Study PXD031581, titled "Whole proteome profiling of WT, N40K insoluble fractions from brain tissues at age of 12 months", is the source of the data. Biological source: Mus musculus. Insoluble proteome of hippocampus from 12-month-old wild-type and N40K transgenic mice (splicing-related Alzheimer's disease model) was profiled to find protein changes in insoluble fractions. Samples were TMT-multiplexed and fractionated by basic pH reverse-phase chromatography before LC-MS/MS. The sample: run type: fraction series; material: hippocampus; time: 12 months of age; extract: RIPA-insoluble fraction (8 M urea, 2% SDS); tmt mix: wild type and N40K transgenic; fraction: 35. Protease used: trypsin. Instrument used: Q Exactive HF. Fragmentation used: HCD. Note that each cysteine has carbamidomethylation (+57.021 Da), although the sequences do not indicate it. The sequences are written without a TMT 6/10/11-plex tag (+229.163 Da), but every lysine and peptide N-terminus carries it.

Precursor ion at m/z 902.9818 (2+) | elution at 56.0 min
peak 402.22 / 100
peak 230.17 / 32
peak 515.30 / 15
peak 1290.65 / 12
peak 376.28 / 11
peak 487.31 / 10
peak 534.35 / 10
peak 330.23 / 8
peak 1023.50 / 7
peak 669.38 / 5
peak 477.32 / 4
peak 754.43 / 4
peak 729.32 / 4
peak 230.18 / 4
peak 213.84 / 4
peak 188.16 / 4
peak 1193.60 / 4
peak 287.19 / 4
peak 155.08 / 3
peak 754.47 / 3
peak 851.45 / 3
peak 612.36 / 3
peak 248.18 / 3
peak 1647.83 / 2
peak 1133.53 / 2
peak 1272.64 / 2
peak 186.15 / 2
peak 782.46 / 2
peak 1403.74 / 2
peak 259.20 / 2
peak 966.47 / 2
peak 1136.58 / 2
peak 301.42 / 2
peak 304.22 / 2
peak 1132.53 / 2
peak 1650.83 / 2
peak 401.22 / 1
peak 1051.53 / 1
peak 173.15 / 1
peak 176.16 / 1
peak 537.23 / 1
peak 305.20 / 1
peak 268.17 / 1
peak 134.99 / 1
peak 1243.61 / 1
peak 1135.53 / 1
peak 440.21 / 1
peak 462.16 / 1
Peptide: GDIPGLGDD(-h2o)GYGTK (75%); GDIPGLGD(-h2o)DGYGTK (15%)
These differ only in where the modification sits.
Protein match: Disks large homolog 2 (Dlg2, Q91XM9)
Protein positions: 626-639
Ion assignments (best match): y1 at 376.28 | y2 at 477.32 | y3 at 534.35 | y5 at 754.43 | y6 at 851.45 | y7 at 966.47 | y8 at 1023.50 | y9 at 1136.58 | y10 at 1193.60 | y11 at 1290.65 | y12 at 1403.74 | b1 at 287.19 | b2 at 402.22 | b3 at 515.30 | b4 at 612.36 | b5 at 669.38 | b6 at 782.46 | b9 at 1051.53 | y11-H2O at 1272.64 | a1 at 259.20 | a3 at 487.31 | a6 at 754.47 | internal-PG at 155.08 | internal-IPG at 268.17 | internal-PGLGD at 440.21 | internal-PGLGDD(-h2o) at 537.23 | intact tag at 230.17